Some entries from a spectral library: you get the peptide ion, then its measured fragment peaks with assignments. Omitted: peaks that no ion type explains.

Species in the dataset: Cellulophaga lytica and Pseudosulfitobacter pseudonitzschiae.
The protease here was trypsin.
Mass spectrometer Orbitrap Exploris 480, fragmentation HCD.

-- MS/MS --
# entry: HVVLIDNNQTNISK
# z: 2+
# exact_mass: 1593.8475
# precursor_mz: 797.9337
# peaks
* 110.071 0.36 (immonium H)
* 129.102 0.15 (y1-H2O)
* 147.113 0.05 (y1)
* 199.145 0.03 (internal VV)
* 209.140 0.85 (a2)
* 216.135 0.04 (y2-H2O)
* 234.145 0.17 (y2)
* 237.135 0.98 (b2)
* 318.193 0.35 (b3-H2O)
* 336.204 0.40 (b3)
* 347.228 0.05 (y3)
* 421.293 0.04 (a4)
* 449.288 0.32 (b4)
* 453.246 0.03 (b8²⁺)
* 461.273 0.08 (y4)
* 534.374 0.05 (a5)
* 558.793 0.05 (b10-H2O²⁺)
* 562.370 0.12 (b5)
* 567.801 0.03 (b10²⁺)
* 615.814 0.03 (b11-H2O²⁺)
* 677.397 0.11 (b6)
* 681.361 0.03 (b12²⁺)
* 788.926 0.08 (precursor-H2O²⁺)
* 789.426 0.09 (precursor-NH3²⁺)
* 791.449 0.03 (b7)
* 804.426 0.04 (y7)
* 901.443 0.03 (y8-NH3)
* 905.489 0.04 (b8)
* 918.470 0.21 (y8)
* 1016.474 0.03 (y9-NH3)
* 1033.496 0.42 (y9)
* 1116.578 0.03 (b10-H2O)
* 1129.563 0.03 (y10-NH3)
* 1134.601 0.04 (b10)
* 1146.574 0.39 (y10)
* 1231.612 0.03 (b11-NH3)
* 1242.635 0.03 (y11-NH3)
* 1248.637 0.11 (b11)
* 1259.663 0.49 (y11)
* 1340.725 0.04 (y12-H2O)
* 1341.711 0.09 (y12-NH3)
* 1358.729 1.00 (y12)
* 1361.715 0.07 (b12)
* 1457.803 0.11 (y13)
Match confidence: high

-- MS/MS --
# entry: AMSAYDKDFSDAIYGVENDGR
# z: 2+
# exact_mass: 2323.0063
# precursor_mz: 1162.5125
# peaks
* 136.076 0.06 (immonium Y)
* 175.091 0.10 (a2)
* 175.119 0.06 (y1)
* 203.085 0.13 (b2)
* 232.141 0.65 (y2)
* 244.130 0.06 (internal DK)
* 272.106 0.14 (b3-H2O)
* 290.117 0.17 (b3)
* 343.144 0.31 (b4-H2O)
* 347.168 0.07 (y3)
* 361.153 0.17 (b4)
* 407.194 0.06 (internal YDK)
* 437.167 0.15 (internal SAYD)
* 461.210 0.25 (y4)
* 496.223 0.12 (a5)
* 522.221 0.06 (internal YDKD)
* 524.217 0.11 (b5)
* 590.254 0.44 (y5)
* 639.245 0.17 (b6)
* 689.325 0.11 (y6)
* 746.343 0.73 (y7)
* 767.341 0.10 (b7)
* 843.391 0.26 (y15²⁺)
* 864.357 0.09 (b8-H2O)
* 882.366 0.45 (b8)
* 900.901 0.12 (y16²⁺)
* 909.407 1.00 (y8)
* 982.441 0.19 (y17²⁺)
* 1001.442 0.06 (a9)
* 1017.956 0.13 (y18²⁺)
* 1022.489 0.31 (y9)
* 1029.432 0.24 (b9)
* 1052.962 0.05 (y19-NH3²⁺)
* 1061.475 0.31 (y19²⁺)
* 1093.528 0.68 (y10)
* 1116.466 0.07 (b10)
* 1153.513 0.29 (precursor-H2O²⁺)
* 1154.009 0.53 (precursor-H2O²⁺ 13C)
* 1208.554 0.26 (y11)
* 1231.492 0.26 (b11)
* 1295.588 0.50 (y12)
* 1302.519 0.08 (b12)
* 1415.613 0.18 (b13)
* 1442.655 0.42 (y13)
* 1557.681 0.52 (y14)
* 1685.787 0.14 (y15)
* 1800.801 0.16 (y16)
Match confidence: high

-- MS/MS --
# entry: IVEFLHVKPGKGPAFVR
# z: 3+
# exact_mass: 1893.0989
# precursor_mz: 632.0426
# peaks
* 110.071 0.11 (immonium H)
* 120.081 0.19 (immonium F)
* 175.119 0.13 (y1)
* 185.165 0.67 (a2)
* 213.160 0.35 (b2)
* 237.135 0.12 (internal HV)
* 342.203 0.15 (b3)
* 464.773 0.24 (y9²⁺)
* 489.272 0.07 (b4)
* 527.265 0.15 (internal EFLH)
* 528.820 0.17 (y10²⁺)
* 561.322 0.18 (y15³⁺)
* 578.355 0.07 (y11²⁺)
* 589.349 0.11 (y5)
* 594.347 0.21 (y16³⁺)
* 646.368 0.30 (y6)
* 646.884 0.45 (y12²⁺)
* 703.427 0.24 (y13²⁺)
* 776.960 0.29 (y14²⁺)
* 831.488 0.07 (y8)
* 832.478 0.17 (y15-H2O²⁺)
* 841.482 1.00 (y15²⁺)
* 891.018 0.33 (y16²⁺)
* 928.538 0.70 (y9)
* 1056.633 0.27 (y10)
* 1155.701 0.12 (y11)
Match confidence: high

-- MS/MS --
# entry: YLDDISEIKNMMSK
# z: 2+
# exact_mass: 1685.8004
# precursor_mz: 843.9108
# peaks
* 129.102 0.40 (y1-H2O)
* 130.086 0.09 (y1-NH3)
* 136.076 0.86 (immonium Y)
* 147.113 0.19 (y1)
* 201.123 0.08 (internal IS)
* 229.118 0.07 (internal LD)
* 234.145 0.36 (y2)
* 249.160 1.00 (a2)
* 277.155 0.41 (b2)
* 316.150 0.07 (internal DIS)
* 344.146 0.27 (internal LDD)
* 365.187 0.15 (y3)
* 392.181 0.22 (b3)
* 496.225 0.08 (y4)
* 507.209 0.71 (b4)
* 534.263 0.10 (y9²⁺)
* 590.804 0.10 (y10²⁺)
* 592.298 0.19 (a5)
* 610.269 0.29 (y5)
* 620.290 0.09 (b5)
* 648.316 0.13 (y11²⁺)
* 705.833 0.30 (y12²⁺)
* 738.365 0.37 (y6)
* 762.377 0.15 (y13²⁺)
* 762.878 0.20 (y13²⁺ 13C)
* 836.376 0.10 (b7)
* 851.449 0.28 (y7)
* 962.485 0.11 (y8-H2O)
* 980.492 0.20 (y8)
* 1049.503 0.07 (y9-H2O)
* 1050.505 0.10 (y9-NH3)
* 1067.523 0.99 (y9)
* 1180.607 0.20 (y10)
* 1295.637 0.13 (y11)
* 1322.626 0.07 (b11)
* 1410.665 0.37 (y12)
Match confidence: high

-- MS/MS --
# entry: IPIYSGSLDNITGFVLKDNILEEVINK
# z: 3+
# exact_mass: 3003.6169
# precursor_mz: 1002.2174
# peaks
* 120.081 0.16 (immonium F)
* 129.103 0.30 (y1-H2O)
* 136.076 0.08 (immonium Y)
* 147.113 0.08 (y1)
* 183.149 0.64 (a2)
* 211.144 0.83 (b2)
* 261.156 0.37 (y2)
* 324.229 0.26 (b3)
* 374.205 0.18 (internal PIY)
* 374.246 0.13 (y3)
* 459.298 0.12 (a4)
* 461.240 0.08 (internal PIYS)
* 473.310 0.12 (y4)
* 487.291 0.16 (b4)
* 574.325 0.08 (b5)
* 602.352 0.10 (y5)
* 714.401 0.08 (y12²⁺)
* 731.391 0.09 (y6)
* 844.482 0.17 (y7)
* 916.511 0.11 (y16²⁺)
* 964.520 0.47 (y26³⁺)
* 1015.543 0.08 (b19-H2O²⁺)
* 1030.078 0.20 (y18²⁺)
* 1054.579 0.09 (y9-NH3)
* 1060.529 0.16 (b10)
* 1071.609 0.08 (y9)
* 1081.080 0.09 (b20²⁺)
* 1087.591 0.18 (y19²⁺)
* 1144.131 0.09 (y20²⁺)
* 1186.632 0.21 (y10)
* 1187.646 0.21 (y21²⁺)
* 1216.163 0.32 (y22²⁺)
* 1251.175 0.07 (y23-NH3²⁺)
* 1259.673 1.00 (y23²⁺)
* 1314.722 0.18 (y11)
* 1331.694 0.08 (b13)
* 1332.692 0.12 (y24-NH3²⁺)
* 1341.213 0.79 (y24²⁺)
* 1397.752 0.23 (y25²⁺)
* 1427.794 0.13 (y12)
Match confidence: high

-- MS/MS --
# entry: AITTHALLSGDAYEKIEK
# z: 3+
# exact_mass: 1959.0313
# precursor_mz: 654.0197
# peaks
* 110.071 0.09 (immonium H)
* 129.102 0.29 (y1-H2O)
* 130.086 0.12 (y1-NH3)
* 136.076 0.22 (immonium Y)
* 147.113 0.20 (y1)
* 157.134 1.00 (a2)
* 185.129 0.36 (b2)
* 209.103 0.08 (internal HA)
* 239.114 0.07 (internal TH)
* 258.146 0.14 (y2-H2O)
* 260.088 0.11 (internal SGD)
* 276.155 0.12 (y2)
* 286.176 0.07 (b3)
* 340.160 0.09 (internal TTH)
* 369.215 0.06 (b4-H2O)
* 389.240 0.14 (y3)
* 405.225 0.16 (y6²⁺)
* 411.198 0.18 (internal TTHA)
* 440.742 0.29 (y7²⁺)
* 496.288 0.11 (a5)
* 498.255 0.10 (y8²⁺)
* 517.336 0.19 (y4)
* 524.283 0.29 (b5)
* 526.768 0.12 (y9²⁺)
* 558.963 0.05 (y15³⁺)
* 570.283 0.22 (y10²⁺)
* 592.644 0.18 (y16³⁺)
* 595.321 0.37 (b6)
* 626.826 0.10 (y11²⁺)
* 628.369 0.07 (y5-H2O)
* 630.344 0.05 (y17³⁺)
* 646.379 0.33 (y5)
* 648.015 0.11 (precursor-H2O³⁺)
* 680.410 0.06 (a7)
* 708.405 0.60 (b7)
* 718.886 0.14 (y13²⁺)
* 778.410 0.06 (y14-H2O²⁺)
* 787.417 0.31 (y14²⁺)
* 809.441 0.45 (y6)
* 821.488 0.28 (b8)
* 837.937 0.12 (y15²⁺)
* 879.460 0.09 (y16-H2O²⁺)
* 880.478 0.29 (y7)
* 888.465 0.53 (y16²⁺)
* 907.474 0.07 (b17²⁺)
* 908.523 0.06 (b9)
* 995.501 0.14 (y8)
* 1052.529 0.29 (y9)
* 1080.574 0.22 (b11)
* 1139.559 0.49 (y10)
* 1151.611 0.14 (b12)
* 1252.644 0.16 (y11)
* 1365.728 0.11 (y12)
* 1436.773 0.07 (y13)
Match confidence: high